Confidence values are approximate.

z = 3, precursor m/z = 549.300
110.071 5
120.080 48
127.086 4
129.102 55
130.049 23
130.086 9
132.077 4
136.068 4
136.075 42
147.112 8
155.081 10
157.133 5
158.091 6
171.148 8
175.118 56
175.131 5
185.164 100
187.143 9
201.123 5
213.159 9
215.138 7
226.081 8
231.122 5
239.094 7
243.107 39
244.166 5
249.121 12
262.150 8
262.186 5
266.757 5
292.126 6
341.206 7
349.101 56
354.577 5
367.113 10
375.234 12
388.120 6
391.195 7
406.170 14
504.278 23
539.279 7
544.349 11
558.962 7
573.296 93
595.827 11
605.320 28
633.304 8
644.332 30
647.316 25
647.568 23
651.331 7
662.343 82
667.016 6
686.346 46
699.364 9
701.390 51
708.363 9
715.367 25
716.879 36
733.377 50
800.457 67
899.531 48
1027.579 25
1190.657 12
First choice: VINQYQVVKPTAER picked at isotope +1
Reliability: 40%
Close rivals: VIN(+0.98)QYQVVKPTAER, probability 30%; VINQ(+0.98)YQVVKPTAER, probability 15%
Protein match: Ubiquitin carboxyl-terminal hydrolase 10 (USP10, Q14694); Protein's organism: Homo sapiens; Precursor neutral mass: 1644.878 Da (M+1 peak)
Peak annotations (first sequence): 136.075 (Imm-Y) | 158.091 (y1-NH3+) | 175.118 (y1+) | 185.164 (a2+) | 213.159 (b2+) | 243.107 (int(NQ)) | 292.126 (int(QY)) | 391.195 (int(YQV)) | 406.170 (int(NQY)) | 573.296 (y5+) | 595.827 (y10++) | 701.390 (y6+) | 708.363 (y12-NH3++) | 716.879 (y12++) | 800.457 (y7+) | 899.531 (y8+) | 1027.579 (y9+) | 1190.657 (y10+)

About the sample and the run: The sample material stems from Homo sapiens. Protease used: trypsin. Fragmentation | HCD.